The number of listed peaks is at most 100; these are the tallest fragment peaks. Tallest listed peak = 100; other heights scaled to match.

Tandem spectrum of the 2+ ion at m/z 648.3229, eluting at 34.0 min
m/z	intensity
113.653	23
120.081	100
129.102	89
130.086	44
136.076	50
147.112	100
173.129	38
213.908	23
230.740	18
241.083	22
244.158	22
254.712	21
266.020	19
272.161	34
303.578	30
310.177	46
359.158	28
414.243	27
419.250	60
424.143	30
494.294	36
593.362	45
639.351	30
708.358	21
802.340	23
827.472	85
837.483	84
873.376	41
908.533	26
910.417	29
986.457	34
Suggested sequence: (pyro)-QENNPHVALYK - confident, 99%
Modified residues: cyclisation to pyroglutamate on the N-terminus | Precursor mass error: +0.5 ppm | Share of listed intensity explained: 50% | Bonds covered: 7 of 10 | Observed mass: 1294.631 Da
Peak labels: y1 = 147.112; y2 = 310.177; y4 = 494.294; y5 = 593.362; y7 = 827.472; y7²⁺ = 414.243; b2 = 241.083; b7 = 802.340; b8 = 873.376; b9 = 986.457; y1-H2O = 129.102; y1-NH3 = 130.086; immonium Y = 136.076

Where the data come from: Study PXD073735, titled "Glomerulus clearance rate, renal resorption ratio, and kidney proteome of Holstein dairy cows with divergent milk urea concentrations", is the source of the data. Organism of origin: Bos taurus. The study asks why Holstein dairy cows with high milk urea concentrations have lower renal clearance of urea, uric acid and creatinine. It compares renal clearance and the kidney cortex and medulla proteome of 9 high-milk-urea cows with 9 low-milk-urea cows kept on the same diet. The sample: strain: German Holstein; material: kidney cortex and medulla; medium: total mixed ration, 15% crude protein. Enzymatic digestion was performed using trypsin. The spectra were recorded on Q Exactive HF.